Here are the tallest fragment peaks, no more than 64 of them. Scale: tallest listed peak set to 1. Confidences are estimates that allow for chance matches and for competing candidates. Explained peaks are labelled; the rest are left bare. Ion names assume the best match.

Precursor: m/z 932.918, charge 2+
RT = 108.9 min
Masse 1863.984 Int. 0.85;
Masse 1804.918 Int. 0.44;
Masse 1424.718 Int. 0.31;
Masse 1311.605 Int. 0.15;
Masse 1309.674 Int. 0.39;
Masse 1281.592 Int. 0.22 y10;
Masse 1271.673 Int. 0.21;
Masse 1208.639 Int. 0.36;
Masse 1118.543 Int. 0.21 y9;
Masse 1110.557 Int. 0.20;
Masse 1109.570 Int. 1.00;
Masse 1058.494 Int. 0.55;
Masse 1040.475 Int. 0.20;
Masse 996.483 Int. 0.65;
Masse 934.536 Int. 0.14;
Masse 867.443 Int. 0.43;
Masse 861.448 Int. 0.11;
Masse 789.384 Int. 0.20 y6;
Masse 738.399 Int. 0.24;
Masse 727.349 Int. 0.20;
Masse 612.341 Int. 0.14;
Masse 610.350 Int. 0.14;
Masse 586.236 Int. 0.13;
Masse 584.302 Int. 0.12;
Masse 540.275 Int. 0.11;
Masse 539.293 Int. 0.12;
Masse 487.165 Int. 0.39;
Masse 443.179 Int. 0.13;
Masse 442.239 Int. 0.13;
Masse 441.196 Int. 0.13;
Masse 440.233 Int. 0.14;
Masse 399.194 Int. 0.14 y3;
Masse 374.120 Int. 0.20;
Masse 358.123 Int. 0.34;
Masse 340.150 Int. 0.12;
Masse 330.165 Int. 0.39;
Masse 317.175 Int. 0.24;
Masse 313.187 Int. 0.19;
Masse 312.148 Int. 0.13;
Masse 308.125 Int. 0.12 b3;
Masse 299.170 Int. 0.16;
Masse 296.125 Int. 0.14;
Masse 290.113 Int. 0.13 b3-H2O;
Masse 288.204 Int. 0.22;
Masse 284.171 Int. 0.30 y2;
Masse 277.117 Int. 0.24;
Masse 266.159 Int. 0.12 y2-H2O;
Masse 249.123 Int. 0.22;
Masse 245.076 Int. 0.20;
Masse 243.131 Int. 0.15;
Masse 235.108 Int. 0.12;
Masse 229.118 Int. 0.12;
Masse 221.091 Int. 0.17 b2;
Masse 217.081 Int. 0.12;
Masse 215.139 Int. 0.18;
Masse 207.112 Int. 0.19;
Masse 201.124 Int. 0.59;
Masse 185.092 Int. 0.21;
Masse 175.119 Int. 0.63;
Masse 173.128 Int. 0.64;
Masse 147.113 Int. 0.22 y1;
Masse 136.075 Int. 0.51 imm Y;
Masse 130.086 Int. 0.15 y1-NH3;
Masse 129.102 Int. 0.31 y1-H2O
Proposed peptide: YGSFEYSLEYNIDHK [90%]
Modified residues: none
Chemical formula: C86H117N19O28
Calculated mass: 1863.8315 Da
Backbone bonds with an ion: 8 of 14
Taxon: Schistosoma mansoni
Precursor neutral mass: 1863.821 Da

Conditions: Taxon: Schistosoma mansoni. The sample: material: male posterior third (back end); time: adult, 45 days after mouse infection; sex: male. Proteolysis: trypsin.